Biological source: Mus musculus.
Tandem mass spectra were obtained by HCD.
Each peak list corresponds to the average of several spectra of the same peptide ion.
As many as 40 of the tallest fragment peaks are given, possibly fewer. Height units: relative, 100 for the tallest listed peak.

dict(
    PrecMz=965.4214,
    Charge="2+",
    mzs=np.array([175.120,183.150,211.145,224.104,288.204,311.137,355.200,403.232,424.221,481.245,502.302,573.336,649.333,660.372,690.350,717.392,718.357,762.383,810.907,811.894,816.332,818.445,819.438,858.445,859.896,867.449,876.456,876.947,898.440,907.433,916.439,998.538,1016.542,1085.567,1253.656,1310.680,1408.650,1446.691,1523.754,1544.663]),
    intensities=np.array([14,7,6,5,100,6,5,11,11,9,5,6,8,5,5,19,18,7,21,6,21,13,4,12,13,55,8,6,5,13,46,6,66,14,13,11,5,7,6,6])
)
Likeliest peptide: LPSGS(ph)GPAS(ph)PTTGSAVDIR
Estimated confidence: 0.70
Other candidates: LPS(ph)GSGPAS(ph)PTTGSAVDIR, 0.30
Same sequence; the site is what is uncertain.
Annotation (top candidate): 175.120 -> y1 | 183.150 -> a2 | 211.145 -> b2 | 288.204 -> y2 | 355.200 -> b4 | 403.232 -> y3 | 424.221 -> b5-H3PO4 | 481.245 -> b6-H3PO4 | 502.302 -> y4 | 573.336 -> y5 | 649.333 -> b8-H3PO4 | 660.372 -> y6 | 717.392 -> y7 | 816.332 -> b9-H3PO4 | 818.445 -> y8 | 819.438 -> y8 iso1 | 859.896 -> y18-H3PO4++ | 916.439 -> precursor-H3PO4++ | 998.538 -> y10-H2O | 1016.542 -> y10 | 1085.567 -> y11-H3PO4 | 1253.656 -> y13-H3PO4 | 1310.680 -> y14-H3PO4 | 1408.650 -> y14 | 1544.663 -> b17-H3PO4